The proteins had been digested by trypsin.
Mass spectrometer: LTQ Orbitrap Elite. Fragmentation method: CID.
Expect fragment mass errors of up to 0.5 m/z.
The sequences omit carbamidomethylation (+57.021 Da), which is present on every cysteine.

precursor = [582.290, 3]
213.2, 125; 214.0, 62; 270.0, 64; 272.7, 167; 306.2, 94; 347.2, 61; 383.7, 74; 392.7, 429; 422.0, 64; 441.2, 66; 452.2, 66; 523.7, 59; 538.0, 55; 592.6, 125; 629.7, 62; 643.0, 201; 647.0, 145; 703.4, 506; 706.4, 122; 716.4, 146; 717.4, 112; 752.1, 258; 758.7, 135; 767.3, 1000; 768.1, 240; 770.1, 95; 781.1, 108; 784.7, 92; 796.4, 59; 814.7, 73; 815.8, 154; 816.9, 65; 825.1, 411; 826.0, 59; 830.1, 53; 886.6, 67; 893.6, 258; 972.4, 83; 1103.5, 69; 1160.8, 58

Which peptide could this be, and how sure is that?
PDTFEGHFDGVPVISK
Certainty: 0.99

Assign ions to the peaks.
m/z 347.2: y3 +ISK
m/z 272.7: y5^2 +PV
m/z 814.7: y8 +DGV
m/z 643.0: y12^2
m/z 716.4: y13^2 +F
m/z 767.3: y14^2 +T
m/z 213.2: b2 +PD
m/z 784.7: b7
m/z 392.7: b7^2
m/z 523.7: b9^2 +FD
m/z 1103.5: b10 +G
m/z 815.8: y15-H2O^2 or y15-NH3^2